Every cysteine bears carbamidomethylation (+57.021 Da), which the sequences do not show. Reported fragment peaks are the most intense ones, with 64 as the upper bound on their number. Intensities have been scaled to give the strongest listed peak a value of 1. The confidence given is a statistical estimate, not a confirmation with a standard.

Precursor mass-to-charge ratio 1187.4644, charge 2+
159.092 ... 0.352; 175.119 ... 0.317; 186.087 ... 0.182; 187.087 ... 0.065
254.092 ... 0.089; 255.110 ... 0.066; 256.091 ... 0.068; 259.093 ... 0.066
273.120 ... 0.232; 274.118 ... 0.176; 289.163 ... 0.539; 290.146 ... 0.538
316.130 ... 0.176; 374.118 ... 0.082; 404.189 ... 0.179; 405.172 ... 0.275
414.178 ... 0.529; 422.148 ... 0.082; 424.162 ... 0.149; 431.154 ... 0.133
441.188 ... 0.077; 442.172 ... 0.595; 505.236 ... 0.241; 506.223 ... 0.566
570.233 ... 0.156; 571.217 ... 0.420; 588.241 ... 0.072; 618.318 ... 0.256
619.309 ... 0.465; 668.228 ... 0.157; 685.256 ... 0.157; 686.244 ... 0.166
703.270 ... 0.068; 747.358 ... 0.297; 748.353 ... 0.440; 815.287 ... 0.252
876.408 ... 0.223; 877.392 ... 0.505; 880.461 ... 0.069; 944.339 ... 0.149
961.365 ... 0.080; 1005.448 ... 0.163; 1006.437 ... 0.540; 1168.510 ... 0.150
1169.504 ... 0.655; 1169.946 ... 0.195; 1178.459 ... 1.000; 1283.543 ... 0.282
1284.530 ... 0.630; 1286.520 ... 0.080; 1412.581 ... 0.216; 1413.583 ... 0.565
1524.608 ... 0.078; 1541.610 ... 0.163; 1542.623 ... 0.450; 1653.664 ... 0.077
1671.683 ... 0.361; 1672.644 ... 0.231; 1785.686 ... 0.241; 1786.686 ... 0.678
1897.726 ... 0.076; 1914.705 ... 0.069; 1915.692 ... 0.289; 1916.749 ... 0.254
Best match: QGSWEDEEEDYEEELTDN(deam)R, 99%
Modifications: deamidation on N18 | Monoisotopic mass: 2372.9041 Da | Species: Homo sapiens | Observed mass: 2372.914 Da | Order not fixed by the main ion series: Q1-G2
Fragment ions:
159.092 ... 0.352 imm W; 175.119 ... 0.317 y1; 186.087 ... 0.182 b2; 187.087 ... 0.065 none
254.092 ... 0.089 none; 255.110 ... 0.066 b3-H2O; 256.091 ... 0.068 b3-NH3; 259.093 ... 0.066 internal EE
273.120 ... 0.232 b3; 274.118 ... 0.176 internal SW; 289.163 ... 0.539 none; 290.146 ... 0.538 y2
316.130 ... 0.176 internal WE; 374.118 ... 0.082 internal EDE; 404.189 ... 0.179 none; 405.172 ... 0.275 y3
414.178 ... 0.529 none; 422.148 ... 0.082 none; 424.162 ... 0.149 none; 431.154 ... 0.133 none
441.188 ... 0.077 b4-H2O; 442.172 ... 0.595 b4-NH3; 505.236 ... 0.241 none; 506.223 ... 0.566 y4
570.233 ... 0.156 b5-H2O; 571.217 ... 0.420 b5-NH3; 588.241 ... 0.072 b5; 618.318 ... 0.256 none
619.309 ... 0.465 y5; 668.228 ... 0.157 none; 685.256 ... 0.157 b6-H2O; 686.244 ... 0.166 b6-NH3
703.270 ... 0.068 b6; 747.358 ... 0.297 none; 748.353 ... 0.440 y6; 815.287 ... 0.252 b7-NH3
876.408 ... 0.223 none; 877.392 ... 0.505 y7; 880.461 ... 0.069 none; 944.339 ... 0.149 b8-NH3
961.365 ... 0.080 b8; 1005.448 ... 0.163 none; 1006.437 ... 0.540 y8; 1168.510 ... 0.150 none
1169.504 ... 0.655 y9; 1169.946 ... 0.195 none; 1178.459 ... 1.000 parent-H2O(2+); 1283.543 ... 0.282 none
1284.530 ... 0.630 y10; 1286.520 ... 0.080 none; 1412.581 ... 0.216 none; 1413.583 ... 0.565 y11
1524.608 ... 0.078 y12-H2O; 1541.610 ... 0.163 none; 1542.623 ... 0.450 y12; 1653.664 ... 0.077 y13-H2O
1671.683 ... 0.361 y13; 1672.644 ... 0.231 none; 1785.686 ... 0.241 none; 1786.686 ... 0.678 y14
1897.726 ... 0.076 y15-H2O; 1914.705 ... 0.069 none; 1915.692 ... 0.289 y15; 1916.749 ... 0.254 none

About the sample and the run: Source species: Homo sapiens. Digestion: trypsin. Method used for fragmentation: HCD.